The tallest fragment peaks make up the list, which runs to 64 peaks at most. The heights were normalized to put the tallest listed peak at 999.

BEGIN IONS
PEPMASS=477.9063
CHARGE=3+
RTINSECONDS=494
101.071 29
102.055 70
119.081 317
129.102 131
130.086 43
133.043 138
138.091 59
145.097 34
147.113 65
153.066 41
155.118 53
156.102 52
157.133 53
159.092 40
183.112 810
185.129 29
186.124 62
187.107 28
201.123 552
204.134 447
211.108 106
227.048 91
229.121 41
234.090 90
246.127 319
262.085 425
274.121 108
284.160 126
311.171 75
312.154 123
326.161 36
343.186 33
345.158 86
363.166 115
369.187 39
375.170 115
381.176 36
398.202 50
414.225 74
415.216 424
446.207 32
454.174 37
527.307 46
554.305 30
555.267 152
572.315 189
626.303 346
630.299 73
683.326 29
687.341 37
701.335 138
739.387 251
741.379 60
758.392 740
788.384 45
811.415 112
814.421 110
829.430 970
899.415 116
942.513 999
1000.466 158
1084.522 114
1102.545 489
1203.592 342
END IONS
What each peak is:
y1 +K 147.113
y2 +G 204.134
y5 +RPD 572.315
y6 +W 758.392
y7 +A 829.430
y7²⁺ 415.216
y8 +L 942.513
y9 +C(+57.02) 1102.545
y10 +T 1203.592
b2 +EV 229.121
y1-H2O 129.102
y1-NH3 130.086
y2-H2O 186.124
y2-NH3 187.107
y4-H2O 398.202
y5-H2O 554.305
y7-H2O 811.415
b2-H2O 211.108
b3-H2O 312.154
a1 102.055
a2 201.123
internal-LA-CO 157.133
internal-LA 185.129
internal-TC(+57.02)-CO 234.090
internal-C(+57.02)L-CO 246.127
internal-TC(+57.02) 262.085
internal-C(+57.02)L 274.121
internal-WR 343.186
internal-C(+57.02)LA 345.158
internal-RPD 369.187
internal-TC(+57.02)L 375.170
internal-AWR 414.225
internal-TC(+57.02)LA 446.207
internal-LAWR 527.307
internal-WRPD 555.267
immonium C(cam) 133.043
immonium W 159.092
Interpretation: EVTC(+57.02)LAWRPDGK
Reliability: confident, 99%
Chemical formula: C62H98N18O19S
Theoretical neutral mass: 1430.6976 Da
Mass error: -0.4 ppm
Share of listed intensity explained: 70%
Backbone bonds with an ion: 8 of 11
Observed mass: 1430.697 Da
Residues whose order the peaks leave open: E1-V2, R8-D10

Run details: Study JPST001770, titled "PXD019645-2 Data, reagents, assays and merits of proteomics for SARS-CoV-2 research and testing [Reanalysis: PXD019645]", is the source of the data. Peptides were produced with trypsin as the protease. Tandem mass spectra were obtained on Orbitrap Fusion Lumos.